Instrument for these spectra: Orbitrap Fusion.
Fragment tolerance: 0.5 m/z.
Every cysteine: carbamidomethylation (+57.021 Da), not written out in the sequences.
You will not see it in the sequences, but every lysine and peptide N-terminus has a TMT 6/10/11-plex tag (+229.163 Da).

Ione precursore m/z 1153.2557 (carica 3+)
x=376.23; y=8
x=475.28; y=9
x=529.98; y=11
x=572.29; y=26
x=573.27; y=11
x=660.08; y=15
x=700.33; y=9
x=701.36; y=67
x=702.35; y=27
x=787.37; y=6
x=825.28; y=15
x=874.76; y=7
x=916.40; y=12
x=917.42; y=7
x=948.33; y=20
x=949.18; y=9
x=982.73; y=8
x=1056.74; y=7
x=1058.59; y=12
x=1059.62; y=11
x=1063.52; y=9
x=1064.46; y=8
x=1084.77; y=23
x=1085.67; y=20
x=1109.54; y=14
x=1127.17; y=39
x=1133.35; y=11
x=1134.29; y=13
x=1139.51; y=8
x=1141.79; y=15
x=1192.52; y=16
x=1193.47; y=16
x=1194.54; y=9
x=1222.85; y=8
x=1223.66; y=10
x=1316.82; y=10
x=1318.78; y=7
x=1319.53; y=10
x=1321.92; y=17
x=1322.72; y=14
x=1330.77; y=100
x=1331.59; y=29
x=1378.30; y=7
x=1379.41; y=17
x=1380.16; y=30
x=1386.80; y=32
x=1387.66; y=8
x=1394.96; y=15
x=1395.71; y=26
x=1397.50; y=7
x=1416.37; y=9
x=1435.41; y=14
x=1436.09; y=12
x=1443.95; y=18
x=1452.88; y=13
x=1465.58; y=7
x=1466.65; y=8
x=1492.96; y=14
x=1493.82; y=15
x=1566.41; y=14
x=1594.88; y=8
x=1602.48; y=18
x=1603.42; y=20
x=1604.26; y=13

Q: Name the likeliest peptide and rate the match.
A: NIDQSEFEGFS(+79.97)FVNSEFLKPEVK (very likely); or NIDQSEFEGFSFVNS(+79.97)EFLKPEVK (long shot)
The doubt is over which residue is modified.

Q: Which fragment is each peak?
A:
mz,ion
376.23,y1
475.28,y2
529.98,y5++
572.29,b3
573.27,b3 iso1
660.08,y7++
700.33,b4
701.36,y4
702.35,y4 iso1
787.37,b5
874.76,y11++
916.40,b6
917.42,b6 iso1
948.33,y12++
982.73,y13-H3PO4++
1058.59,y5
1063.52,b7
1064.46,b7 iso1
1084.77,y15-H3PO4++
1192.52,b8
1222.85,y17-H3PO4++
1318.78,y7
1380.16,y19++
1394.96,y20-H3PO4++
1443.95,y20++
1465.58,b11-H3PO4

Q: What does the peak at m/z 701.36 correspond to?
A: Peak m/z 701.36 -> y4: the last 4 residues (PEVK), charge 1+.

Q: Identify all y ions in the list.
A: y1, y2, y4, y5, y7, y11, y12, y19 and y20.

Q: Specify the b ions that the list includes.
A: b3, b4, b5, b6, b7 and b8.